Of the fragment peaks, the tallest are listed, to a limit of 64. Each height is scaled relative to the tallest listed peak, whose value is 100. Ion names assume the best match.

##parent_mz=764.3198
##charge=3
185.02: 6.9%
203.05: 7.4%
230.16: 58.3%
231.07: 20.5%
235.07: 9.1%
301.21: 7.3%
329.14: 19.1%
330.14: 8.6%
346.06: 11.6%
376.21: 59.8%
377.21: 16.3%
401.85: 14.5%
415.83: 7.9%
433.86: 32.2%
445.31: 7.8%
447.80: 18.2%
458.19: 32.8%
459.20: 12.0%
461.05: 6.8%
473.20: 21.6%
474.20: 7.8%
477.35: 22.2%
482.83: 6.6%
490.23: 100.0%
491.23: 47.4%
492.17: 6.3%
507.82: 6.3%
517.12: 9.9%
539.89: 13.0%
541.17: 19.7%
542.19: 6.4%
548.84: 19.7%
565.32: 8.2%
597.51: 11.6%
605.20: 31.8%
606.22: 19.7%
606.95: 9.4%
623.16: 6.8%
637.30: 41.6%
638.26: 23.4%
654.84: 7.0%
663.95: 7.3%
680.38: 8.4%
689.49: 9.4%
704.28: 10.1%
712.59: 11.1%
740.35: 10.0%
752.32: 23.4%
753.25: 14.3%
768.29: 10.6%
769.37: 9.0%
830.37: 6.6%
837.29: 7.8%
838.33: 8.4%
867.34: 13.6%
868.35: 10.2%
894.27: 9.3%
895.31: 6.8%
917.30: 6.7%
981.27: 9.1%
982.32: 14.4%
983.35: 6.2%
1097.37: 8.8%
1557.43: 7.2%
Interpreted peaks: [(301.21, "a1"), (329.14, "b1"), (376.21, "y1"), (377.21, "y1 iso1"), (447.80, "b6-98^2+"), (458.19, "b2"), (459.20, "b2 iso1"), (473.20, "y2-17"), (474.20, "y2-17 iso1"), (490.23, "y2"), (548.84, "b8-98^2+"), (605.20, "b3"), (606.95, "y8^2+"), (637.30, "y3"), (663.95, "b10-98^2+"), (712.59, "b10^2+"), (740.35, "a4"), (752.32, "y4"), (753.25, "y4 iso1"), (768.29, "b4"), (837.29, "b5-98"), (867.34, "y5"), (894.27, "b6-98"), (895.31, "b6-98 iso1"), (982.32, "y6 or y14^2+"), (1097.37, "y7")]
Top candidate: [+229.1629]-VEM[+15.9949]YS[+79.9663]GSDDDDDFNK[+229.1629]
Confidence: tentative
Other contenders: [+229.1629]-VEM[+15.9949]YSGS[+79.9663]DDDDDFNK[+229.1629] (doubtful)
The site of the modification is ambiguous.
Protein match: Eukaryotic translation initiation factor 5B (EIF5B, O60841)
Protein positions: 131-145

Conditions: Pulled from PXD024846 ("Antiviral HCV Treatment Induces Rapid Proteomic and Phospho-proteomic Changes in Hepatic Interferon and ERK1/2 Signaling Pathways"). The sample comes from Homo sapiens. Experimental condition: material: liver biopsy; clinical group: chronic hepatitis C virus infection; treatment: before and after direct-acting antiviral therapy mixed in TMT plex. Data were collected on Orbitrap Fusion. Low-resolution MS/MS; allow 0.5 m/z on fragment masses.